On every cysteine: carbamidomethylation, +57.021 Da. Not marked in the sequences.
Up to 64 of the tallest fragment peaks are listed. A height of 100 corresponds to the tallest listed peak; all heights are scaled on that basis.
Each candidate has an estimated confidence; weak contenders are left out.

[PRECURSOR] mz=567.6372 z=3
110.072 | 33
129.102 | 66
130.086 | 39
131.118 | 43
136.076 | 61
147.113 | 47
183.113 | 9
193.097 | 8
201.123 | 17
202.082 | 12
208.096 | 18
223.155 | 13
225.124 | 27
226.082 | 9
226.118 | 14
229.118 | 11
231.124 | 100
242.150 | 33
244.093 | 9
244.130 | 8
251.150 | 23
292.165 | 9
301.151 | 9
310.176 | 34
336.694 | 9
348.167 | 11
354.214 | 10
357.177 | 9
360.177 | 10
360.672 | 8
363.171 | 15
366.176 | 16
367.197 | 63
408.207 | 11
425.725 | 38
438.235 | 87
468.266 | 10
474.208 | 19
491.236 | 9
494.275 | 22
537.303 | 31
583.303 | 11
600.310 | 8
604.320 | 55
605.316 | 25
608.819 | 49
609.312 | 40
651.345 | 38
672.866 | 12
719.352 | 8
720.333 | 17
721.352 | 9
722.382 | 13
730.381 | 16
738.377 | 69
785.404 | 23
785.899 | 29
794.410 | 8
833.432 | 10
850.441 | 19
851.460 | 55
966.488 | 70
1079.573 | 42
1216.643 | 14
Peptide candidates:
1. EVQKHLDLSNVAGYK, probability 99%
Modified residues: none | Calculated monoisotopic mass: 1699.8893 Da | Explained intensity: 64% | Observed mass: 1699.890 Da | Residues the ladder does not order: E1-V2
Ion assignments:
ion	m/z
imm. H	110.072
y1-H2O	129.102
y1-NH3	130.086
imm. Y	136.076
y1	147.113
a2	201.123
int SN	202.082
int HL-CO	223.155
b2	229.118
int HL	251.150
y2-H2O	292.165
int SNV	301.151
y2	310.176
b3	357.177
int HLD	366.176
y3	367.197
b7²⁺	425.725
y4	438.235
int KHLD	494.275
y5	537.303
y11-NH3²⁺	600.310
b5-H2O	604.320
y11²⁺	608.819
y6	651.345
y12²⁺	672.866
y7-NH3	721.352
y7	738.377
b7	850.441
y8	851.460
y9	966.488
y10	1079.573

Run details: Biological source: Homo sapiens. Fragmentation | HCD.